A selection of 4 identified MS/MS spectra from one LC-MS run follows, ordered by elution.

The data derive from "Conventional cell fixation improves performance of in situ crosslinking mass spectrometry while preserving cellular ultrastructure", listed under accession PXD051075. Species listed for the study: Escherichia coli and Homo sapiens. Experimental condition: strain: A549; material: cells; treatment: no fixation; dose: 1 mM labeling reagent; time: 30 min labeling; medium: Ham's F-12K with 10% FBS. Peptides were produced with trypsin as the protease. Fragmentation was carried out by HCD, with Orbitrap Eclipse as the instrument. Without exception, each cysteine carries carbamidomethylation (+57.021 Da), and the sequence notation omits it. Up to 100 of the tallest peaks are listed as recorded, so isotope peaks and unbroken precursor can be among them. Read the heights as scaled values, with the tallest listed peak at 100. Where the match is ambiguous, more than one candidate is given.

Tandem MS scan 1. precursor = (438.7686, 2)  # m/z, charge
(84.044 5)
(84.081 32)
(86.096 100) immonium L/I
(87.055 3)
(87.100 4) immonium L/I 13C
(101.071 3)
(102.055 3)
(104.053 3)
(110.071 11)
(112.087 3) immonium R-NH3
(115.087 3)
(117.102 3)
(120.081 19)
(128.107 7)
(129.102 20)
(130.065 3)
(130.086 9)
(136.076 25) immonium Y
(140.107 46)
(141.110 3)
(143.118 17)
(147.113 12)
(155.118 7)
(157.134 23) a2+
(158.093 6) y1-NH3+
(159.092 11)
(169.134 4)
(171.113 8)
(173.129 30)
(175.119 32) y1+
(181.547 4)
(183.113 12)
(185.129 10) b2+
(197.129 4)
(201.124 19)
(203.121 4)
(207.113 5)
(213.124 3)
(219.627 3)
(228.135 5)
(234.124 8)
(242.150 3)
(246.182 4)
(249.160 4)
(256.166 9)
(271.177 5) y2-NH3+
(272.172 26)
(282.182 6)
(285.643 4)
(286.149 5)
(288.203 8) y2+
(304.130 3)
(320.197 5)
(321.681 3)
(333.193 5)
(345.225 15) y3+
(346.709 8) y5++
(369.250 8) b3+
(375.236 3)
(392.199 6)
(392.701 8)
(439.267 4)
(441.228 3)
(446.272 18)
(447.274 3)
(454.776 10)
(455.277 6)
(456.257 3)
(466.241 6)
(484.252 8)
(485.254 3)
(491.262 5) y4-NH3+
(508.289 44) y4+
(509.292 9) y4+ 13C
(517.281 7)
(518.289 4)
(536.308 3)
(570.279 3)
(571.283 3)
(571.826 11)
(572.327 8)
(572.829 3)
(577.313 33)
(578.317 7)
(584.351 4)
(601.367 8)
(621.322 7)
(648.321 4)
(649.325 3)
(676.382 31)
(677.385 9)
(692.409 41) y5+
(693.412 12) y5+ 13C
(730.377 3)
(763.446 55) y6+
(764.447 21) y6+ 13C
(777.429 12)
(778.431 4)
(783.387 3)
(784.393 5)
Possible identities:
#1 IAK(+56.03)YGIR (probable)
Error: -0.3 ppm

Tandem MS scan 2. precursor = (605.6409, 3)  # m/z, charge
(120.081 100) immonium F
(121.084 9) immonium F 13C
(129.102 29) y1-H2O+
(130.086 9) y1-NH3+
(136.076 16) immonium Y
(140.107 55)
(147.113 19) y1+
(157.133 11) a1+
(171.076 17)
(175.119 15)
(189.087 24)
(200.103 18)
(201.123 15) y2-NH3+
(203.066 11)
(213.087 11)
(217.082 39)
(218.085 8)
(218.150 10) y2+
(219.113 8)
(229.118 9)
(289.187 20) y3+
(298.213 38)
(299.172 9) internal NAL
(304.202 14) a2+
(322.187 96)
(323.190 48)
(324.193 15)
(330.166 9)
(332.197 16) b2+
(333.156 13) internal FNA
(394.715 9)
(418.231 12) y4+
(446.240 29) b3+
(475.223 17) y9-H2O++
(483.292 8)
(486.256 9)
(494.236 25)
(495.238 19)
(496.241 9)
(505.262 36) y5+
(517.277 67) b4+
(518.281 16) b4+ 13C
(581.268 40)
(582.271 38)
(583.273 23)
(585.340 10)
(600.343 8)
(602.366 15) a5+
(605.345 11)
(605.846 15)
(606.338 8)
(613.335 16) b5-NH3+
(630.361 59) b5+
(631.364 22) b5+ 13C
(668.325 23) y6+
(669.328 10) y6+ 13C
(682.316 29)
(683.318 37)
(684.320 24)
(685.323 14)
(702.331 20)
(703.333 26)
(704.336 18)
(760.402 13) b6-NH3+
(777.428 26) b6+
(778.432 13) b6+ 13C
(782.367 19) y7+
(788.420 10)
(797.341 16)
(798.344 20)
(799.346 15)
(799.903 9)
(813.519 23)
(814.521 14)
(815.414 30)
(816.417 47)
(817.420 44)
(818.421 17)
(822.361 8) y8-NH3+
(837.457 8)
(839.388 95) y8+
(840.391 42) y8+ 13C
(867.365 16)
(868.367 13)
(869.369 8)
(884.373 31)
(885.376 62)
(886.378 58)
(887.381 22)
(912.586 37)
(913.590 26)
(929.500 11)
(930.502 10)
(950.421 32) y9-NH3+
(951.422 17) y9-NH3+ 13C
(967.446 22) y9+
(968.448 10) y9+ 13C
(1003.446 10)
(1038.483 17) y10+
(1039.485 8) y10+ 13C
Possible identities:
#1 K(+56.03)FNALFAQGNYSEAAK (probable)
Error: +0.5 ppm

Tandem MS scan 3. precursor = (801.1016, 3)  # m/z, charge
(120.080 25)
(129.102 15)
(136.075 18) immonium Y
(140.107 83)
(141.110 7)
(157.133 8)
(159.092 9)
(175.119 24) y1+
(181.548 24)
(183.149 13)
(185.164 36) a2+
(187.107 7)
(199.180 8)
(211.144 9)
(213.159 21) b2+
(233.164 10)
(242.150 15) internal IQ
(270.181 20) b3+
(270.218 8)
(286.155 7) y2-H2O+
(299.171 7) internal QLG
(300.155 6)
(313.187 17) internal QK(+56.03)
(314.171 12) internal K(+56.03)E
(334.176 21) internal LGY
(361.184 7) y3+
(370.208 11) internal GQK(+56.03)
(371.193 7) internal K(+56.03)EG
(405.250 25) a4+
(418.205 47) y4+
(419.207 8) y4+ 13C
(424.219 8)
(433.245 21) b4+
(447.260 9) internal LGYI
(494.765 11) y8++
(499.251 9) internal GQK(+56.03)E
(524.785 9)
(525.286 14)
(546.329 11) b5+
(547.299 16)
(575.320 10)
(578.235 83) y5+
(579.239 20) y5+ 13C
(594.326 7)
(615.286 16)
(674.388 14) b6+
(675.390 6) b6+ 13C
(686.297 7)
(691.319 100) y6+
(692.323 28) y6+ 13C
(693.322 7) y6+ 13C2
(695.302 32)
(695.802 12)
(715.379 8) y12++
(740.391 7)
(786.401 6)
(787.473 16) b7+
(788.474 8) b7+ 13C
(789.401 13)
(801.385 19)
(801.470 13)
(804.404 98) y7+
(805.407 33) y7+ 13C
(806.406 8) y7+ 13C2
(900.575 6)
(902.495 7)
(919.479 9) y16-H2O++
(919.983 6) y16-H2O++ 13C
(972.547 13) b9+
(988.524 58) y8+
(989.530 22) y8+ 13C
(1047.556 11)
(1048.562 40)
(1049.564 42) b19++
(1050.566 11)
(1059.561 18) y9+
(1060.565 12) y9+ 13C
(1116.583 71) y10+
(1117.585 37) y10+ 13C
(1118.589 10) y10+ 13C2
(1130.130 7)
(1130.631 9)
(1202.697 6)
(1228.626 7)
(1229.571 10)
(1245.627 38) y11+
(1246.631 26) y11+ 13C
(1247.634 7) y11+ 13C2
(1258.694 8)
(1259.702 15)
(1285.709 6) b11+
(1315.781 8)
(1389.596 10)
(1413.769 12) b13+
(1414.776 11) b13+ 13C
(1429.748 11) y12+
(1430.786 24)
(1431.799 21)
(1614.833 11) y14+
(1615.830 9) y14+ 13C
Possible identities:
#1 VLGYIQLGQK(+56.03)EGAK(+56.03)LLCGGER (probable)
Error: -0.2 ppm

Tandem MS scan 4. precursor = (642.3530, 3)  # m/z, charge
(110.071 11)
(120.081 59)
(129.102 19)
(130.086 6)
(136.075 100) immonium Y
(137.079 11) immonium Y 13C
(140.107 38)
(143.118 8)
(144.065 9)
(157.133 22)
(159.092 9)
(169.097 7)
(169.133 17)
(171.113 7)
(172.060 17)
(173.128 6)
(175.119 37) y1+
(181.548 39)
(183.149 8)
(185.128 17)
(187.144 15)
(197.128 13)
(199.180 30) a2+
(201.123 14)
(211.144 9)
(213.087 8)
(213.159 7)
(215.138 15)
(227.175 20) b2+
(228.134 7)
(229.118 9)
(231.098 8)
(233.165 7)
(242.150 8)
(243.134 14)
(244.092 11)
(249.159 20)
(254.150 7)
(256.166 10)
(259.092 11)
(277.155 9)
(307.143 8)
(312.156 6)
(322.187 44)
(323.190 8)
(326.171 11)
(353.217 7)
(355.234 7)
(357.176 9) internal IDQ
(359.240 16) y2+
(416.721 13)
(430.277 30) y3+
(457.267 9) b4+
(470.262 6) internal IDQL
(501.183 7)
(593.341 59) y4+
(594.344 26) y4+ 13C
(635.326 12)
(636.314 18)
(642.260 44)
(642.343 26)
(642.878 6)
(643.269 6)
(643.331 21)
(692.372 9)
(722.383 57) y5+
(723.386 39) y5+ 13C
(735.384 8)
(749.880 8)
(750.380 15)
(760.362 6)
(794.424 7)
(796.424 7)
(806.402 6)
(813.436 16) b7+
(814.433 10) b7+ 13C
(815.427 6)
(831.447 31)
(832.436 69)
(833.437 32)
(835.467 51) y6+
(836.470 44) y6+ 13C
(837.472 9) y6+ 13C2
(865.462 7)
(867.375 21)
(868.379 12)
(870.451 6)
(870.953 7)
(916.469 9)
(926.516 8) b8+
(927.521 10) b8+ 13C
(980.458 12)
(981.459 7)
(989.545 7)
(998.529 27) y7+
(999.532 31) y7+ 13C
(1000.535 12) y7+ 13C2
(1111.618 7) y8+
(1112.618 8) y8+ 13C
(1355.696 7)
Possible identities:
#1 LLETIDQLYLEYAK(+56.03)R as its M+1 isotope (probable)